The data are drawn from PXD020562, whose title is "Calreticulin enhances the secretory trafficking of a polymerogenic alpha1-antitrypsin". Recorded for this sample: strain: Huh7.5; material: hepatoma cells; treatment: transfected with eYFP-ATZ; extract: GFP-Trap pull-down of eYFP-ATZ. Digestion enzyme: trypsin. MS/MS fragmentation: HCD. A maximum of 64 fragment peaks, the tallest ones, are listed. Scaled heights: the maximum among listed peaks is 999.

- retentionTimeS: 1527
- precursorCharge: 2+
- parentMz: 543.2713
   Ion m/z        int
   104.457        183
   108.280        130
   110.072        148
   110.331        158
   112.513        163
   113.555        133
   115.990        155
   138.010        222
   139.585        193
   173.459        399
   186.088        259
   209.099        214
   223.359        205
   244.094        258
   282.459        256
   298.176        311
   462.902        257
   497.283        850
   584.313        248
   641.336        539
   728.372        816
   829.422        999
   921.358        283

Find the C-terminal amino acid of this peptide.
Arginine (R)

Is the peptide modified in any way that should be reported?
No, none.

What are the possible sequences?
GAGATSGSPPAGR, probability 99%

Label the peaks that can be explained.
b3+	186.088
y5+	497.283
y6+	584.313
y7+	641.336
y8+	728.372
y9+	829.422

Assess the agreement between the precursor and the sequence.
Calculation gives m/z 543.2703, hence an error of +1.8 ppm.

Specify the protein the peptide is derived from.
Methylated-DNA--protein-cysteine methyltransferase (MGMT, P16455), residues 194 to 206.

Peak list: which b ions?
b3.

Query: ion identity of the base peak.
For m/z 829.422, the assignment is y9+: the last 9 residues (TSGSPPAGR), charge 1+.